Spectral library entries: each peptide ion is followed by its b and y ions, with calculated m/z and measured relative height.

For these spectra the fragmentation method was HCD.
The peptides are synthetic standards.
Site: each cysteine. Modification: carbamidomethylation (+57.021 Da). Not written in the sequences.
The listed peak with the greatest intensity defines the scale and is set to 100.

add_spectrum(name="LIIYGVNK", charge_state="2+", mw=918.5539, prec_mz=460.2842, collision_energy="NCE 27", msms=[
    (147.113,1,"y1"),
    (227.175,46,"b2"),
    (261.156,14,"y2"),
    (290.658,1,"y5++"),
    (340.259,4,"b3"),
    (347.200,4,"y6++"),
    (360.224,3,"y3"),
    (403.742,1,"y7++"),
    (417.246,18,"y4"),
    (503.323,1,"b4"),
    (560.344,1,"b5"),
    (580.309,38,"y5"),
    (693.393,100,"y6"),
    (773.456,1,"b7"),
    (806.477,9,"y7")
])

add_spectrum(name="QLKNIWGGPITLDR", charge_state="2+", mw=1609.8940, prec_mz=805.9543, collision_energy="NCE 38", msms=[
    (175.119,60,"y1"),
    (242.150,9,"b2"),
    (290.146,5,"y2"),
    (370.245,3,"b3"),
    (403.230,6,"y3"),
    (449.251,10,"b8++"),
    (484.288,9,"b4"),
    (504.278,11,"y4"),
    (597.372,2,"b5"),
    (685.383,1,"y12++"),
    (714.414,11,"y6"),
    (771.436,20,"y7"),
    (783.451,1,"b6"),
    (828.457,78,"y8"),
    (1014.537,100,"y9"),
    (1127.621,35,"y10"),
    (1241.664,40,"y11"),
    (1369.759,14,"y12")
])

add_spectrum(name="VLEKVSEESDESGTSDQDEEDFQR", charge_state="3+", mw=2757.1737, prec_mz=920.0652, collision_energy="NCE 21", msms=[
    (175.119,42,"y1"),
    (213.160,26,"b2"),
    (303.178,41,"y2"),
    (450.246,52,"y3"),
    (565.273,90,"y4"),
    (634.755,45,"y10++"),
    (656.398,25,"b6"),
    (694.315,71,"y5"),
    (713.789,61,"y12++"),
    (745.846,76,"b14++"),
    (757.305,66,"y13++"),
    (785.440,34,"b7"),
    (821.827,27,"y14++"),
    (823.358,45,"y6"),
    (910.905,71,"b17++"),
    (938.385,100,"y7"),
    (968.419,31,"b18++"),
    (1001.515,32,"b9"),
    (1066.444,34,"y8"),
    (1116.542,31,"b10"),
    (1154.975,30,"b21++"),
    (1181.471,76,"y9"),
    (1245.584,26,"b11"),
    (1268.503,93,"y10"),
    (1332.617,47,"b12"),
    (1426.572,41,"y12")
])

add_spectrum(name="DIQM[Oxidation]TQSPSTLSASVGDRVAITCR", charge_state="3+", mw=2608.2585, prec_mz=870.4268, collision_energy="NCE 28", msms=[
    (175.119,5,"y1"),
    (229.118,11,"b2"),
    (357.177,18,"b3"),
    (504.212,20,"b4"),
    (605.260,6,"b5"),
    (652.841,5,"y12++"),
    (696.357,6,"y13++"),
    (752.899,5,"y14++"),
    (803.422,6,"y15++"),
    (820.351,7,"b7"),
    (895.465,100,"y17++"),
    (938.981,82,"y18++"),
    (995.481,7,"b19++"),
    (1003.010,36,"y19++"),
    (1053.534,42,"y20++"),
    (1127.052,29,"y21++")
])

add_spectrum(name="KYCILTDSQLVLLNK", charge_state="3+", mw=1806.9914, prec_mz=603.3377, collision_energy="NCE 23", msms=[
    (147.113,6,"y1"),
    (244.166,1,"y4++"),
    (261.156,22,"y2"),
    (283.144,1,"b4++"),
    (292.166,2,"b2"),
    (293.700,5,"y5++"),
    (339.686,7,"b5++"),
    (350.242,9,"y6++"),
    (374.240,28,"y3"),
    (390.210,10,"b6++"),
    (414.271,5,"y7++"),
    (447.723,6,"b7++"),
    (452.196,6,"b3"),
    (457.787,7,"y8++"),
    (487.324,61,"y4"),
    (491.239,20,"b8++"),
    (515.301,1,"y9++"),
    (555.268,18,"b9++"),
    (565.280,28,"b4"),
    (565.824,3,"y10++"),
    (586.392,100,"y5"),
    (611.810,25,"b10++"),
    (622.366,2,"y11++"),
    (661.345,14,"b11++"),
    (678.364,35,"b5"),
    (699.476,68,"y6"),
    (717.887,6,"b12++"),
    (758.924,1,"y13++"),
    (774.429,2,"b13++"),
    (779.412,15,"b6"),
    (827.535,12,"y7"),
    (831.450,1,"b14++"),
    (894.439,24,"b7"),
    (914.567,7,"y8"),
    (981.471,8,"b8"),
    (1029.594,6,"y9"),
    (1109.530,32,"b9"),
    (1130.642,5,"y10"),
    (1222.614,9,"b10"),
    (1321.682,2,"b11"),
    (1434.766,1,"b12")
])

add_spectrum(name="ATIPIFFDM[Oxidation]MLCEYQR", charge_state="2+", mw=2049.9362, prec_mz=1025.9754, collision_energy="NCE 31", msms=[
    (173.092,14,"b2"),
    (175.119,22,"y1"),
    (303.178,18,"y2"),
    (383.229,17,"b4"),
    (466.241,31,"y3"),
    (595.283,30,"y4"),
    (755.314,74,"y5"),
    (778.323,26,"y11++"),
    (868.398,87,"y6"),
    (883.391,93,"y13++"),
    (999.439,55,"y7"),
    (1146.474,50,"y8"),
    (1261.501,71,"y9"),
    (1408.569,100,"y10"),
    (1555.638,30,"y11")
])

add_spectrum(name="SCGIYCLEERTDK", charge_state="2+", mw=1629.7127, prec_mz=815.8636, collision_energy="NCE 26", msms=[
    (147.113,17,"y1"),
    (248.070,43,"b2"),
    (262.140,10,"y2"),
    (305.091,69,"b3"),
    (418.175,45,"b4"),
    (519.289,17,"y4"),
    (581.239,10,"b5"),
    (607.280,19,"y9++"),
    (648.331,25,"y5"),
    (663.822,12,"y10++"),
    (692.332,64,"y11++"),
    (772.348,20,"y12++"),
    (777.374,31,"y6"),
    (890.458,22,"y7"),
    (1050.488,43,"y8"),
    (1213.552,100,"y9"),
    (1326.636,11,"y10"),
    (1383.657,29,"y11"),
    (1484.615,17,"b12")
])

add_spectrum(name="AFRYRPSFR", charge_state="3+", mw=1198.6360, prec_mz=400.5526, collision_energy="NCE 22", msms=[
    (175.119,20,"y1"),
    (219.113,8,"b2"),
    (253.640,20,"y4++"),
    (322.187,5,"y2"),
    (331.690,7,"y5++"),
    (347.693,100,"b5++"),
    (375.214,12,"b3"),
    (396.219,3,"b6++"),
    (409.219,9,"y3"),
    (413.222,48,"y6++"),
    (439.735,8,"b7++"),
    (506.272,84,"y4"),
    (513.269,28,"b8++")
])

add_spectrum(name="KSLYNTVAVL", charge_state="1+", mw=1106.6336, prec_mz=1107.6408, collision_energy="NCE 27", msms=[
    (492.282,9,"b4"),
    (606.325,8,"b5"),
    (707.372,21,"b6"),
    (806.441,63,"b7"),
    (877.478,69,"b8"),
    (976.546,100,"b9")
])

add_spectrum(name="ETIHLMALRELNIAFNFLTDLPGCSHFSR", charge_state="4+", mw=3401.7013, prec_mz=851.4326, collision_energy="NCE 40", msms=[
    (175.119,43,"y1"),
    (273.643,5,"y4++"),
    (284.126,6,"y7+++"),
    (474.211,48,"y8++"),
    (481.241,19,"b4"),
    (530.753,5,"y9++"),
    (546.278,12,"y4"),
    (594.325,18,"b5"),
    (633.310,9,"y5"),
    (699.339,6,"y18+++"),
    (711.382,53,"b12++"),
    (767.924,33,"b13++"),
    (796.402,10,"b7"),
    (803.443,46,"b14++"),
    (819.438,7,"b21+++"),
    (850.362,24,"y7"),
    (876.977,14,"b15++"),
    (933.998,12,"b16++"),
    (947.415,100,"y8"),
    (1060.499,20,"y9"),
    (1175.526,8,"y10"),
    (1276.574,14,"y11")
])